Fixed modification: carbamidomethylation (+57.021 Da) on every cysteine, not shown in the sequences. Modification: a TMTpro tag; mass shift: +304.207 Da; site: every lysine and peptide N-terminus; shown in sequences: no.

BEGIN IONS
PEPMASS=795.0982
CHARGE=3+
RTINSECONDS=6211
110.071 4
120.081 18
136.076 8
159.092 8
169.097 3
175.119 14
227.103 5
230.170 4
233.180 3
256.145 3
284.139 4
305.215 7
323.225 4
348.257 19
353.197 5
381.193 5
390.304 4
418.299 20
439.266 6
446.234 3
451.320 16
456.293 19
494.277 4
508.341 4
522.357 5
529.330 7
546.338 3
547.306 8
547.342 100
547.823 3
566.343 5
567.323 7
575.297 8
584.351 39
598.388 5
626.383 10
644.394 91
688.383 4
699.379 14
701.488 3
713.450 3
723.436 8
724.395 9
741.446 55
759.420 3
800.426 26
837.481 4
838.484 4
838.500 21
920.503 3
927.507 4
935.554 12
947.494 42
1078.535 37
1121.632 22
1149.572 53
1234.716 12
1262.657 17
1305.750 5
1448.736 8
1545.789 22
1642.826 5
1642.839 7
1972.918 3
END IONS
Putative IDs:
* LEPPPPWLAMFTDQPALR	firm
Molecular formula: C106[13C]7H172N24[15N]2O28S | Precursor mass error: -0.1 ppm | Intensity explained: 85% | Backbone bonds with an ion: 15 of 17 | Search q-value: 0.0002 | From protein: Rhotekin (Rtkn, Q6V7V2) | Observed mass: 2382.273 Da
Ion assignments: {"175.119": "y1", "456.293": "y4", "584.351": "y5", "699.379": "y6", "800.426": "y7", "947.494": "y8", "1078.535": "y9", "1149.572": "y10", "1262.657": "y11", "1448.736": "y12", "1545.789": "y13", "1642.839": "y14", "418.299": "b1", "547.342": "b2", "644.394": "b3", "741.446": "b4", "838.500": "b5", "935.554": "b6", "1121.632": "b7", "1234.716": "b8", "1305.750": "b9", "439.266": "y4-NH3", "567.323": "y5-NH3", "529.330": "b2-H2O", "626.383": "b3-H2O", "723.436": "b4-H2O", "390.304": "a1", "713.450": "a4", "169.097": "internal PA", "227.103": "internal EP", "256.145": "internal PW-CO", "284.139": "internal PW", "381.193": "internal PPW", "494.277": "internal PPWL", "575.297": "internal PPPPW", "688.383": "internal PPPPWL", "120.081": "Imm-F", "159.092": "Imm-W", "305.215": "cleaved tag"}

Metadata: The sample was obtained from Rattus norvegicus. The sample: material: hippocampus; time: aged (70 weeks old at start); tmt mix: ethanol gavage and water gavage rats; fraction: 14. The protein sample was treated with trypsin for digestion. Instrument of acquisition: Q Exactive HF.